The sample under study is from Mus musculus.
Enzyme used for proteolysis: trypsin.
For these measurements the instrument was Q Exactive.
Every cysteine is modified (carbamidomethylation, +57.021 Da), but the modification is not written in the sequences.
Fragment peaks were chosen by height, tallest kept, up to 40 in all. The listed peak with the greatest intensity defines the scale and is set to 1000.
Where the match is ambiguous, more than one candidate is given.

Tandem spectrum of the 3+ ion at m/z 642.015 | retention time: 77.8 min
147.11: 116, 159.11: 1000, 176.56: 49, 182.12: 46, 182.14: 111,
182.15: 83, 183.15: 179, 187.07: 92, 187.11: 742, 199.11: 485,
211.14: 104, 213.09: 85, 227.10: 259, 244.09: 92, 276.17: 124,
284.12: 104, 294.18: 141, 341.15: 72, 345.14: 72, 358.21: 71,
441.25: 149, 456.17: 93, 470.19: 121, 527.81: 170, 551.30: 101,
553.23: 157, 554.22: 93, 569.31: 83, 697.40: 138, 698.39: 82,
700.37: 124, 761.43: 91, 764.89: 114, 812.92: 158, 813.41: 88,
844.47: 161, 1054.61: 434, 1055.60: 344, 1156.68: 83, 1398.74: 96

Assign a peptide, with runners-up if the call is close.
SVLPEGGETPLFKQFFK
Reliability: 99%
Runners-up: none close

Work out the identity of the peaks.
147.11 is y1, 159.11 is a2, 183.15 is int LP-CO, 187.07 is int EG, 187.11 is b2, 199.11 is int TP, 211.14 is int LP, 227.10 is int PE, 244.09 is int EGG, 276.17 is y2-H2O, 284.12 is int PEG, 294.18 is y2, 341.15 is int PEGG, 345.14 is int GGET, 358.21 is int PLF, 441.25 is y3, 527.81 is y8++, 551.30 is y4-H2O, 569.31 is y4, 697.40 is y5, 812.92 is y14++, 844.47 is y6, 1054.61 is y8, 1398.74 is y12

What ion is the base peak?
m/z 159.11 = a2; the first 2 residues (SV), charge 1+, minus CO.

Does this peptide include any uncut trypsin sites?
1 in total, after K13.

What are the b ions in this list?
b2.